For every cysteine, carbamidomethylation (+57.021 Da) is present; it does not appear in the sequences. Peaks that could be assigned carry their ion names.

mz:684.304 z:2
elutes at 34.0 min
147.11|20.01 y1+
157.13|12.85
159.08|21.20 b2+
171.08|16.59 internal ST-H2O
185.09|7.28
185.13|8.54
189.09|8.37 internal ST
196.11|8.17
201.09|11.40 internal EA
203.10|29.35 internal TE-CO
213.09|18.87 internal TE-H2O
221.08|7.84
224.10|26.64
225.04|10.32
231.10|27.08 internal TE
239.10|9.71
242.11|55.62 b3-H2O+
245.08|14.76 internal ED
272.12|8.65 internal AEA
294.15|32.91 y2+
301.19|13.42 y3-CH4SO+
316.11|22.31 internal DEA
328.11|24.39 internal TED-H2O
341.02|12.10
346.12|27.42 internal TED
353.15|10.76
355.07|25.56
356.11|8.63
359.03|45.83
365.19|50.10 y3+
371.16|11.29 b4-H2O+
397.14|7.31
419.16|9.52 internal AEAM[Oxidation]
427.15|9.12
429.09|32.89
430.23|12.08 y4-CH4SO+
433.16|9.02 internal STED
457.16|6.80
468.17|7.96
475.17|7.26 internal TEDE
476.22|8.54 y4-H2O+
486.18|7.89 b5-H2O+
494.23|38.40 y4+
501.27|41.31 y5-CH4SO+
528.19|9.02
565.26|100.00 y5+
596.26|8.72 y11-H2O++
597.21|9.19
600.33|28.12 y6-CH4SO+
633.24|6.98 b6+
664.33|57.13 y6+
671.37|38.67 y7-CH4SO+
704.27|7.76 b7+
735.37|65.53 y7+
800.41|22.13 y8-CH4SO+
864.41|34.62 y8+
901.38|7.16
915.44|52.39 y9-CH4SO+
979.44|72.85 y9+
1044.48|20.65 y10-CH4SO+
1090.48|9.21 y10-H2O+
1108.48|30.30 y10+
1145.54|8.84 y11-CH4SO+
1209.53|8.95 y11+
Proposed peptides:
* ASTEDEAVAEAM[Oxidation]K (confidence 0.99)
PTMs: oxidation on M12; Theoretical neutral mass: 1366.5922 Da; Explained intensity: 80%; Bonds covered: 11 of 12; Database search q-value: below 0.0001; Source protein: Acetyl-CoA synthetase, putative (EHI_178960, C4LUV9); Protein's organism: Entamoeba histolytica; Observed mass: 1366.593 Da

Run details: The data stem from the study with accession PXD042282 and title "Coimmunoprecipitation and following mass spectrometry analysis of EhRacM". The sample was obtained from Entamoeba histolytica HM-1:IMSS. Sample conditions: strain: HM-1:IMSS; material: trophozoites; genotype: HA-EhRacM overexpression; treatment: DSP crosslinking; medium: BIS medium; extract: anti-HA co-immunoprecipitation eluate. Protein digestion was performed with trypsin. These spectra were measured on Orbitrap Fusion Lumos.